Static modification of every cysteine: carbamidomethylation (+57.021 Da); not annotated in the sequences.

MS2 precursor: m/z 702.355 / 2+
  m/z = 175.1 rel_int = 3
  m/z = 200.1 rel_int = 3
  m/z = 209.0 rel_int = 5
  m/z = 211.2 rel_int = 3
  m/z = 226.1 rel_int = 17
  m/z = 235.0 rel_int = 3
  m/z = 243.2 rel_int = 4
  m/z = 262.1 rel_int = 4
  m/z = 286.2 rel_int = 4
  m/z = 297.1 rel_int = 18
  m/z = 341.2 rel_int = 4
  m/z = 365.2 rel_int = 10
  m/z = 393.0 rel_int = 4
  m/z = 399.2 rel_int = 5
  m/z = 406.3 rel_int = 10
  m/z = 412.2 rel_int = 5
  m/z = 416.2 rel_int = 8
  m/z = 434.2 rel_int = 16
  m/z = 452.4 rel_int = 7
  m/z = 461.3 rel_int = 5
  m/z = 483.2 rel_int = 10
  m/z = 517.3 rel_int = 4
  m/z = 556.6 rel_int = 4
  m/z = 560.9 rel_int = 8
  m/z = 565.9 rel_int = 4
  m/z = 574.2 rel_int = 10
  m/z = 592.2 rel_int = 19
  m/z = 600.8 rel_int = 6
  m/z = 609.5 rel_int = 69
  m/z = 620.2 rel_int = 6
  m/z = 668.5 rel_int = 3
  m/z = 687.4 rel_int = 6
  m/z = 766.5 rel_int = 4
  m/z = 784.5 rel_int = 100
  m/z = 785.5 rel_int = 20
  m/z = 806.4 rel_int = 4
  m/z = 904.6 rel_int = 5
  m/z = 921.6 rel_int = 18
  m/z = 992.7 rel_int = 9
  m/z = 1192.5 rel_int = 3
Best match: ADPQAHPLGTPSGR
Confidence in the match: very strong
Next best: none
Modified residues: none
Formula: C59H94N20O20
Calculated monoisotopic mass: 1402.6953 Da
Matched intensity: 71%
Bond coverage: 10 of 13
Observed mass: 1402.695 Da
Order taken from the database: A1-D2, P11-G13
Peak annotations:
  m/z = 175.1 rel_int = 3 ann = y1
  m/z = 200.1 rel_int = 3 ann = unknown
  m/z = 209.0 rel_int = 5 ann = unknown
  m/z = 211.2 rel_int = 3 ann = unknown
  m/z = 226.1 rel_int = 17 ann = unknown
  m/z = 235.0 rel_int = 3 ann = unknown
  m/z = 243.2 rel_int = 4 ann = unknown
  m/z = 262.1 rel_int = 4 ann = unknown
  m/z = 286.2 rel_int = 4 ann = unknown
  m/z = 297.1 rel_int = 18 ann = unknown
  m/z = 341.2 rel_int = 4 ann = unknown
  m/z = 365.2 rel_int = 10 ann = unknown
  m/z = 393.0 rel_int = 4 ann = y8^2
  m/z = 399.2 rel_int = 5 ann = y4-17
  m/z = 406.3 rel_int = 10 ann = unknown
  m/z = 412.2 rel_int = 5 ann = b4
  m/z = 416.2 rel_int = 8 ann = y4
  m/z = 434.2 rel_int = 16 ann = unknown
  m/z = 452.4 rel_int = 7 ann = unknown
  m/z = 461.3 rel_int = 5 ann = y9^2
  m/z = 483.2 rel_int = 10 ann = b5
  m/z = 517.3 rel_int = 4 ann = y5
  m/z = 556.6 rel_int = 4 ann = unknown
  m/z = 560.9 rel_int = 8 ann = y11^2
  m/z = 565.9 rel_int = 4 ann = unknown
  m/z = 574.2 rel_int = 10 ann = y6
  m/z = 592.2 rel_int = 19 ann = a6
  m/z = 600.8 rel_int = 6 ann = unknown
  m/z = 609.5 rel_int = 69 ann = y12^2
  m/z = 620.2 rel_int = 6 ann = b6
  m/z = 668.5 rel_int = 3 ann = unknown
  m/z = 687.4 rel_int = 6 ann = y7
  m/z = 766.5 rel_int = 4 ann = y8-18
  m/z = 784.5 rel_int = 100 ann = y8
  m/z = 785.5 rel_int = 20 ann = y8 iso1
  m/z = 806.4 rel_int = 4 ann = unknown
  m/z = 904.6 rel_int = 5 ann = y9-17
  m/z = 921.6 rel_int = 18 ann = y9
  m/z = 992.7 rel_int = 9 ann = y10
  m/z = 1192.5 rel_int = 3 ann = unknown

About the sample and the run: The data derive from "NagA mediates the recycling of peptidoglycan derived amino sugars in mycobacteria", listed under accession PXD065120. Taxon: Mycolicibacterium smegmatis. Whole-cell proteomics of Mycobacterium smegmatis wild type and a nagA deletion mutant grown in 7H9 medium to mid-exponential phase. The study asks how loss of the GlcNAc-6-P deacetylase NagA changes cell wall related protein abundance. Recorded for this sample: material: whole cells; medium: Middlebrook 7H9; time: mid-exponential phase (OD600 0.8); genotype: wild type. The digestion used trypsin. Measured on Orbitrap Fusion. Fragments were measured at unit resolution, so match them within 0.5 m/z.